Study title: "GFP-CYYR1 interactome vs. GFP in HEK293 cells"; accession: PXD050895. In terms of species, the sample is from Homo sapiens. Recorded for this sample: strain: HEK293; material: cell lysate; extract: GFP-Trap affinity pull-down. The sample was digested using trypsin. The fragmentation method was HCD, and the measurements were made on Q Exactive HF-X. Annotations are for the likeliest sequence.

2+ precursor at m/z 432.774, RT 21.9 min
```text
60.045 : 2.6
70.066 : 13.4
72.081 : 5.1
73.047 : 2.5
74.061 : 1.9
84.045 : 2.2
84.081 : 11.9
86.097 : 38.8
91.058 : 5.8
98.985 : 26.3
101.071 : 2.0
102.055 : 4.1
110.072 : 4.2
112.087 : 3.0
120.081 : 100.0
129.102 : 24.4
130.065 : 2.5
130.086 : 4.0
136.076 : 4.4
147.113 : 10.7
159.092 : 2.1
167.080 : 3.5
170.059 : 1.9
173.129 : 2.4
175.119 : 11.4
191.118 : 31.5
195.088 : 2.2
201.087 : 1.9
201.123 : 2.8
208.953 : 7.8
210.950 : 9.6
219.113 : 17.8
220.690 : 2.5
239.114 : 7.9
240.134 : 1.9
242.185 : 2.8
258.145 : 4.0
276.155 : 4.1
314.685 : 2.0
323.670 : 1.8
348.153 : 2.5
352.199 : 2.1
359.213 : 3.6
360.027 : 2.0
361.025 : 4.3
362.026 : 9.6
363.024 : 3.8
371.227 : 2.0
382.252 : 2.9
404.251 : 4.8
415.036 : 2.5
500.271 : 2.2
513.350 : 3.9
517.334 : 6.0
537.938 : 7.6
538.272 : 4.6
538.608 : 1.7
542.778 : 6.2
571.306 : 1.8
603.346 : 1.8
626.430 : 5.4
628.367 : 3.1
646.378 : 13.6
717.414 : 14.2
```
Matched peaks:
86.097  immonium L/I
70.066  immonium P
84.081  immonium K-NH3
175.119  y1
239.114  b2
626.430  y5
110.072  immonium H
513.350  y4
112.087  immonium R-NH3
382.252  y6++
352.199  b3
74.061  a1
Hits:
  THIKLPR (speculative)
Precursor neutral mass: 863.533 Da